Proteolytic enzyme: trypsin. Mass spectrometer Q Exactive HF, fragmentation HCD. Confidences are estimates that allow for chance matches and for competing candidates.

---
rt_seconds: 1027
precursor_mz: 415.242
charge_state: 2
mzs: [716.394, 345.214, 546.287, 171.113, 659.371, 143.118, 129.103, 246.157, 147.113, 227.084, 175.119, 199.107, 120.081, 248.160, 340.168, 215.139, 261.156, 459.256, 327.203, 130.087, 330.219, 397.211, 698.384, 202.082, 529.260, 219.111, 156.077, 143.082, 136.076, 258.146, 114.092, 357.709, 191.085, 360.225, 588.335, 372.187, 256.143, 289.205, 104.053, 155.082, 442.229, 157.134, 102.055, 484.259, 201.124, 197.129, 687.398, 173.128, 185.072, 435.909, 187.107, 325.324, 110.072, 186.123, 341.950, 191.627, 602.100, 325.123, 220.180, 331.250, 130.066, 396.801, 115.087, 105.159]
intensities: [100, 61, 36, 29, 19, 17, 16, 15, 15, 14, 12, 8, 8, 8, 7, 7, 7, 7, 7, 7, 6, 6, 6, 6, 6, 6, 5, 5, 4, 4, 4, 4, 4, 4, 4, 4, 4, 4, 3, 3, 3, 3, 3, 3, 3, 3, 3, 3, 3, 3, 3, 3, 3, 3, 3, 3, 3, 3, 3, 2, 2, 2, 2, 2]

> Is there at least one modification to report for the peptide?
No modifications to list.

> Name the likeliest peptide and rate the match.
#1 IGISNPTK (confidence 99%)

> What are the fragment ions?
716.394 [y7], 345.214 [y3], 546.287 [y5], 171.113 [b2], 659.371 [y6], 143.118 [a2], 129.103 [y1-H2O], 147.113 [y1], 199.107 [internal-PT], 248.160 [y2], 459.256 [y4], 327.203 [y3-H2O], 130.087 [y1-NH3], 698.384 [y7-H2O], 202.082 [internal-SN], 529.260 [y5-NH3], 258.146 [internal-GIS], 372.187 [internal-GISN], 442.229 [y4-NH3], 201.124 [internal-IS], 173.128 [internal-IS-CO]

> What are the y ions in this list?
y1, y2, y3, y4, y5, y6 and y7.

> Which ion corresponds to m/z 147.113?
Assignment for m/z 147.113: y1, i.e. the last residue (K), charge 1+.